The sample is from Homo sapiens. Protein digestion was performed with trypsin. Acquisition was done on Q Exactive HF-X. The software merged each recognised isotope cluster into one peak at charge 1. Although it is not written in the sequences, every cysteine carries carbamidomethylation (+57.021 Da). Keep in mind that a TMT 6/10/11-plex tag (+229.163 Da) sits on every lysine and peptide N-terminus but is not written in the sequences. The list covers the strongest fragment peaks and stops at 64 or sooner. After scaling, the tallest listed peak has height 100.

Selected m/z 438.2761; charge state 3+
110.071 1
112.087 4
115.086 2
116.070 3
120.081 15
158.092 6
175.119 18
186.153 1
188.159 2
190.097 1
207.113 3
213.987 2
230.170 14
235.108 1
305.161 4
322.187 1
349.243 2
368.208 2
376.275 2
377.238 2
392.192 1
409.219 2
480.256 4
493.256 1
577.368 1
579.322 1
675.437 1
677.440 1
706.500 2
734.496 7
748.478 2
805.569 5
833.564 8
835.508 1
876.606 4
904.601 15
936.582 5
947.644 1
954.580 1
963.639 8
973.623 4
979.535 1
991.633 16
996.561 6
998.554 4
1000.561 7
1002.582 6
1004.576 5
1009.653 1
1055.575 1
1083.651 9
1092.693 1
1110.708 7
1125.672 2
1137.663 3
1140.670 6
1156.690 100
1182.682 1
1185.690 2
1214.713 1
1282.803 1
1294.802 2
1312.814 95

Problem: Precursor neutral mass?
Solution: From (m/z − 1.00728) × 3 we get 1311.806 Da.

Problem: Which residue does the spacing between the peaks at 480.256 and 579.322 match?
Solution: The peaks are 99.066 apart, matching valine (V) with residue mass 99.068.

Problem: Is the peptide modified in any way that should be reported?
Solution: None to report.

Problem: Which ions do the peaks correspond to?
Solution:
m/z 175.119: y1 +R
m/z 322.187: y2 +F
m/z 409.219: y3 +S
m/z 480.256: y4 +A
m/z 579.322: y5 +V
m/z 936.582: y6 +K
m/z 377.238: b1 +F
m/z 734.496: b2 +K
m/z 833.564: b3 +V
m/z 904.601: b4 +A
m/z 991.633: b5 +S
m/z 158.092: y1-NH3
m/z 305.161: y2-NH3
m/z 392.192: y3-NH3
m/z 973.623: b5-H2O
m/z 349.243: a1
m/z 706.500: a2
m/z 805.569: a3
m/z 876.606: a4
m/z 963.639: a5
m/z 1312.814: p
m/z 112.087: immonium R-NH3
m/z 120.081: immonium F
m/z 230.170: whole tag

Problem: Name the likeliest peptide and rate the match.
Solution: FKVASFR [secure]

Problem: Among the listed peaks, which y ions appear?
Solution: y1, y2, y3, y4, y5 and y6.